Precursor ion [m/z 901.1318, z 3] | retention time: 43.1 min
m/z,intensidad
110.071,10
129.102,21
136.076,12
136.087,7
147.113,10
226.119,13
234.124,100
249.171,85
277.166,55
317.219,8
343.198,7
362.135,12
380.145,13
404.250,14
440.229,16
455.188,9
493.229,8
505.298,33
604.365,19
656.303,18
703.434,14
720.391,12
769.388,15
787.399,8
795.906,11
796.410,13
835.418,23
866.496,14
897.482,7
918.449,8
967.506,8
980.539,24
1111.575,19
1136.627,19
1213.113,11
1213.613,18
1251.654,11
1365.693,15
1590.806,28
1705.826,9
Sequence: [+26.0157]-IHYSEIKVDPQNDGVNYVVTSGLK (prob. 85%)
PTMs: an acetaldehyde adduct on the N-terminus; Calculated monoisotopic mass: 2700.3759 Da; Share of listed intensity explained: 80%; Bonds covered: 18 of 23; Precursor neutral mass: 2700.374 Da; Order not fixed by the main ion series: I1-H2, S4-E5, P10-Q11, G14-V15, G22-L23
Fragment assignments:
* 249.171 = a2
* 277.166 = b2
* 505.298 = y5
* 1590.806 = y15
* 980.539 = y9
* 129.102 = y1-H2O
* 1111.575 = b9
* 604.365 = y6
* 1136.627 = y11
* 656.303 = b5
* 1213.613 = y22++ isotope
* 440.229 = b3
* 1365.693 = y13
* 769.388 = b6
* 404.250 = y4
* 703.434 = y7
* 866.496 = y8
* 380.145 = int. YSE
* 226.119 = int. PQ
* 796.410 = y15++ isotope
* 362.135 = int. YSE-H2O
* 136.076 = Imm-Y
* 795.906 = y15++
* 1213.113 = y22++
* 1251.654 = y12
* 147.113 = y1
* 110.071 = Imm-H
* 1705.826 = y16
* 455.188 = int. DPQN
* 918.449 = b16++
* 787.399 = y15-NH3++
* 317.219 = y3
* 493.229 = int. YSEI
* 343.198 = int. KVD
* 897.482 = b7

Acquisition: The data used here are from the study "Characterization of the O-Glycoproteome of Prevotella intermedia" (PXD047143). Sample organism: Prevotella intermedia ATCC 25611 = DSM 20706. Recorded for this sample: strain: ATCC 25611. Digest: trypsin. The mass spectrometer used for acquisition was Orbitrap Fusion Lumos.